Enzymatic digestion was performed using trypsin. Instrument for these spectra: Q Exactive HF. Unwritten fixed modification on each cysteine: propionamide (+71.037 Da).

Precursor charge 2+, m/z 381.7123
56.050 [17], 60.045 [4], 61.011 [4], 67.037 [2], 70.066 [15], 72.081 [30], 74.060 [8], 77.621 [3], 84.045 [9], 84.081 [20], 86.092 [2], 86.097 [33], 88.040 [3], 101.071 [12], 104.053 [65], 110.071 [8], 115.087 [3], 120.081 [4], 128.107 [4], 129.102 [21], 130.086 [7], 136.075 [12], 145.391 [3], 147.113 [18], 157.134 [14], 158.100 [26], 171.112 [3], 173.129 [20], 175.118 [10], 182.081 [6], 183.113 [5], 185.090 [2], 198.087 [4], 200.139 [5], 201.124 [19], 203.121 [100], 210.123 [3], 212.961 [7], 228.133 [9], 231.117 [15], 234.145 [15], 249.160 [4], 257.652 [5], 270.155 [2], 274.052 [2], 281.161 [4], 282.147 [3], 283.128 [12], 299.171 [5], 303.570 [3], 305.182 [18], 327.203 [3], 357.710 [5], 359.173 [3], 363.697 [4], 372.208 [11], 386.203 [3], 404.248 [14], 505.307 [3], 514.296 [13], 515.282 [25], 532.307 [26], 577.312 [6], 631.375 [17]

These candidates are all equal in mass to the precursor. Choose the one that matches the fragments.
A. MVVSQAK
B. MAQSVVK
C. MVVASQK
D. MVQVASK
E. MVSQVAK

Final answer: D, MVQVASK.

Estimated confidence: 0.99
Annotation: 147.113 y1 +K, 234.145 y2 +S, 305.182 y3 +A, 404.248 y4 +V, 532.307 y5 +Q, 631.375 y6 +V, 231.117 b2 +MV, 359.173 b3 +Q, 129.102 y1-H2O, 130.086 y1-NH3, 514.296 y5-H2O, 515.282 y5-NH3, 257.652 y5-H2O(2+), 203.121 a2, 171.112 int VA, 200.139 int VQ-CO, 228.133 int VQ, 299.171 int QVA, 327.203 int VQV, 386.203 int QVAS, 60.045 immonium S, 72.081 immonium V, 84.045 immonium Q-NH3, 84.081 immonium K-NH3, 101.071 immonium Q, 104.053 immonium M